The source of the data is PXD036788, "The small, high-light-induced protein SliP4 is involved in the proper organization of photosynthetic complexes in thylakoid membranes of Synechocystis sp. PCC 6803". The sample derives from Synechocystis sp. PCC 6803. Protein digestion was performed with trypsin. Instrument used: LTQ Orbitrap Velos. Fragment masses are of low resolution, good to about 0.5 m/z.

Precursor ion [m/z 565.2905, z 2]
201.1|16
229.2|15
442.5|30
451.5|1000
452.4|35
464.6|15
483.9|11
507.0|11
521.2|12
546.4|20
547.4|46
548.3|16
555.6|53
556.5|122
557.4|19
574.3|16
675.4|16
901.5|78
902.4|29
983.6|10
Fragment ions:
* 901.5 = y8
* 451.5 = y8^2
* 229.2 = b2 +DL
* 983.6 = b9
* 442.5 = y8-18^2
* 902.4 = y8 13C
Top hit: DLPETGEQLK, probability 0.90
Calculated mass: 1128.5663 Da | Precursor error: +0.2 ppm | Share of listed intensity explained: 74% | Protein match: Slr0962 protein (slr0962, P72852) | Position in protein: 140-149 | Species: Synechocystis sp.